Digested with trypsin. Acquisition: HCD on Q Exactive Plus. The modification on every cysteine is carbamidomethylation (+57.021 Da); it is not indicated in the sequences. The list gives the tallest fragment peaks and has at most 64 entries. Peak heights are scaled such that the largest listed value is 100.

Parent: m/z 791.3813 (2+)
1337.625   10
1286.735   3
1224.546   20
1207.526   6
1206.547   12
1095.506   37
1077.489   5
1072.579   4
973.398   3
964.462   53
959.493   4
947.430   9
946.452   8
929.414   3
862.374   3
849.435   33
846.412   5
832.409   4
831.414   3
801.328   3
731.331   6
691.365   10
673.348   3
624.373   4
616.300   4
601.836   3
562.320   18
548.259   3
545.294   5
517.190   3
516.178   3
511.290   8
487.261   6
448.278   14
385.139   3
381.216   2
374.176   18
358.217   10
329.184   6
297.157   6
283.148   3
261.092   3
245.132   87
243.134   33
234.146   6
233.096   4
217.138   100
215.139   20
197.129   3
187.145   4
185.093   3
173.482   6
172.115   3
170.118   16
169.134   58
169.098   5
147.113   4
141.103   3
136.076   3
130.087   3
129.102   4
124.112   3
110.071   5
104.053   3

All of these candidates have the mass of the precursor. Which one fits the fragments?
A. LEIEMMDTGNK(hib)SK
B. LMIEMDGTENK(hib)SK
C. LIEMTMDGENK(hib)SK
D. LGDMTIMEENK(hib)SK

LMIEMDGTENK(hib)SK, option B.

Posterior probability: 0.90
Fragment matches:
104.053	immonium M
129.102	y1-H2O
130.087	y1-NH3
147.113	y1
215.139	int. IE-CO
217.138	a2
233.096	int. EM-CO
234.146	y2
243.134	int. IE
245.132	b2
261.092	int. EM
329.184	int. NK(hib)
358.217	b3
374.176	int. MIE
448.278	y3
487.261	b4
545.294	y4-NH3
548.259	y9 2+
562.320	y4
673.348	y5-H2O
691.365	y5
832.409	y7-NH3
849.435	y7
946.452	y8-H2O
947.430	y8-NH3
964.462	y8
1077.489	y9-H2O
1095.506	y9
1207.526	y10-NH3
1224.546	y10
1337.625	y11